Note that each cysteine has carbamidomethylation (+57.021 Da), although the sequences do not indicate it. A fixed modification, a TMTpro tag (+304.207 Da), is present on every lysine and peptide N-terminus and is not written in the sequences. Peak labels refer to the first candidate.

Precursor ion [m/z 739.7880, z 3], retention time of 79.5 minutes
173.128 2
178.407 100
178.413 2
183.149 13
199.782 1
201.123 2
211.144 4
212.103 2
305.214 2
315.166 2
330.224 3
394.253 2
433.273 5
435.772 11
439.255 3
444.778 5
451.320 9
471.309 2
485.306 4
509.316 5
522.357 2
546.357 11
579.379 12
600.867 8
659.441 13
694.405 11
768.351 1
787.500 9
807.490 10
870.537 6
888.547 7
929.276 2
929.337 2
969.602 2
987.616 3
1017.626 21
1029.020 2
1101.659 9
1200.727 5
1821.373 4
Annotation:
  451.320 y1 +K
  522.357 y2 +A
  579.379 y3 +G
  694.405 y4 +D
  807.490 y5 +I
  1017.626 y7 +PI
  509.316 y7 2+
  433.273 b1 +Q
  546.357 b2 +L
  659.441 b3 +L
  787.500 b4 +Q
  888.547 b5 +T
  987.616 b6 +V
  1101.659 b7 +N
  1200.727 b8 +V
  870.537 b5-H2O
  969.602 b6-H2O
  173.128 int TV-CO
  183.149 int PI-CO
  201.123 int TV
  211.144 int PI
  315.166 int TVN
  439.255 int PIID
  305.214 whole tag
First choice: QLLQTVNVPIIDGAK
Assignment confidence: near certain, 99%
PTMs: only the fixed ones
Calculated monoisotopic mass: 2216.3389 Da
Mass error: +1.5 ppm
Share of listed intensity explained: 53%
Source protein: A-kinase anchor protein 12 (AKAP12, Q02952)
Observed mass: 2216.342 Da
Order not shown by the fragments: P9-I10

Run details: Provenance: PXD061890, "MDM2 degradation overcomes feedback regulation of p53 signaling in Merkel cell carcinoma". Sample from Homo sapiens. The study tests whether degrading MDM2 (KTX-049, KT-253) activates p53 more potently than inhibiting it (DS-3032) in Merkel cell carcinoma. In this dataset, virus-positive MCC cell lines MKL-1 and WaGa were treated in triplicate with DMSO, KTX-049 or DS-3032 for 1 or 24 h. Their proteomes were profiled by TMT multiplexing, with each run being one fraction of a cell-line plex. Digestion enzyme: trypsin. Fragment spectra were generated by HCD and measured on Orbitrap Fusion Lumos.